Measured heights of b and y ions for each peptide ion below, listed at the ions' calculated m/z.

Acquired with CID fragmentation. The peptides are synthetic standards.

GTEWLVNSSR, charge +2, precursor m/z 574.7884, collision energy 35
175.119 2 y1
262.151 11 y2
288.119 5 b3
338.193 1 y6²⁺
349.183 21 y3
431.233 4 y7²⁺
463.226 80 y4
474.198 19 b4
495.754 17 y8²⁺
546.278 4 y9²⁺
562.294 100 y5
587.282 39 b5
675.378 56 y6
686.351 49 b6
800.394 12 b7
861.458 42 y7
887.426 11 b8
974.458 5 b9
990.500 5 y8

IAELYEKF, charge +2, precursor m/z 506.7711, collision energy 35
166.086 11 y1
185.128 24 b2
294.181 18 y2
314.171 28 b3
350.189 2 y5²⁺
414.711 9 y6²⁺
423.224 22 y3
424.232 10 b7²⁺
427.255 38 b4
450.229 45 y7²⁺
586.287 58 y4
590.318 13 b5
699.371 38 y5
719.361 31 b6
828.414 100 y6
847.456 36 b7
899.451 25 y7

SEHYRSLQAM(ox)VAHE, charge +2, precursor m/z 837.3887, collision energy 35
285.119 20 y2
356.156 15 y3
455.225 10 y4
536.762 5 b9²⁺
579.290 5 y10²⁺
602.260 10 y5
610.280 25 b10²⁺
659.814 20 b11²⁺
673.297 30 y6
695.333 20 b12²⁺
729.351 35 y12²⁺
763.862 100 b13²⁺
793.873 15 y13²⁺
801.356 20 y7
873.421 15 b7
1001.472 35 y9
1072.517 20 b9
1219.552 10 b10
1318.621 30 b11
1389.658 65 b12

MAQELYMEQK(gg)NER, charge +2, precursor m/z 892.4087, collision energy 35
304.162 6 y2
331.143 7 b3
418.204 25 y3
459.225 2 y6²⁺
460.186 11 b4
524.746 1 y7²⁺
573.270 21 b5
606.277 4 y8²⁺
660.342 34 y4
662.819 2 y9²⁺
683.810 1 b10²⁺
727.341 9 y10²⁺
736.333 20 b6
740.832 2 b11²⁺
788.401 48 y5
791.370 15 y11²⁺
805.353 1 b12²⁺
826.888 11 y12²⁺
867.374 16 b7
917.444 57 y6
996.417 17 b8
1048.484 87 y7
1124.475 9 b9
1211.547 100 y8
1324.631 29 y9
1366.613 20 b10
1453.674 10 y10
1480.656 5 b11
1609.698 13 b12

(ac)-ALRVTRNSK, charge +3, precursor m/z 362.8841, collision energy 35
147.113 6 y1
174.598 3 y3²⁺
192.124 1 b3²⁺
227.139 3 b2
234.145 3 y2
252.648 6 y4²⁺
292.182 2 b5²⁺
303.172 4 y5²⁺
348.188 14 y3
352.706 20 y6²⁺
370.232 12 b6²⁺
383.240 9 b3
427.254 18 b7²⁺
430.757 12 y7²⁺
470.770 100 b8²⁺
482.309 5 b4
487.299 96 y8²⁺
504.289 3 y4
583.356 2 b5
605.337 2 y5

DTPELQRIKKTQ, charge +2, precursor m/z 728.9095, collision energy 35
248.124 4 y2
376.219 13 y3
443.177 1 b4
504.314 8 y4
507.825 11 y8²⁺
541.304 2 b9²⁺
556.261 1 b5
572.346 2 y9²⁺
605.351 28 b10²⁺
617.398 3 y5
620.872 63 y10²⁺
655.875 19 b11²⁺
671.396 100 y11²⁺
684.320 3 b6
773.499 5 y6
840.421 5 b7
901.558 6 y7
953.505 10 b8
1014.642 5 y8
1081.600 27 b9
1143.684 1 y9
1209.695 8 b10
1240.737 3 y10
1310.743 1 b11